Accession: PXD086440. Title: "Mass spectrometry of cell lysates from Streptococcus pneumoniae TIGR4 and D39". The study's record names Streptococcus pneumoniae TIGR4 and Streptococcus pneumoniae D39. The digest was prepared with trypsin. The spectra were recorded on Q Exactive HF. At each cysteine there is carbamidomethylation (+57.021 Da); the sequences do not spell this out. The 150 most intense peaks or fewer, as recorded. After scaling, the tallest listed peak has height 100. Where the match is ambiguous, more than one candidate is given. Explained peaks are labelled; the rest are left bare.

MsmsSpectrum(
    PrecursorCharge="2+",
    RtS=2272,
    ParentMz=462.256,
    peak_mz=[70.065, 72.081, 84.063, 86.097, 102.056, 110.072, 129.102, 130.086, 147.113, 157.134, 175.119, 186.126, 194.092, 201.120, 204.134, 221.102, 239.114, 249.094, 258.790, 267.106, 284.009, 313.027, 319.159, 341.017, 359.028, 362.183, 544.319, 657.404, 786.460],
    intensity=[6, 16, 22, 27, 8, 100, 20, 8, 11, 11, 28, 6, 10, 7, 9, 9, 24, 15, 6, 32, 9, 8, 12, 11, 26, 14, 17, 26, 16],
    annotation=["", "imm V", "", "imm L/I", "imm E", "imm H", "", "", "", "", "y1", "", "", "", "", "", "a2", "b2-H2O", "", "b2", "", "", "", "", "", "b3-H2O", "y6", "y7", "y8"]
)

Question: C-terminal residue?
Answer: Arginine, R.

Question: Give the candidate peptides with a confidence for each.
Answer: HEIGAAAVR - almost certain

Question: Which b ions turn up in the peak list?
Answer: b2.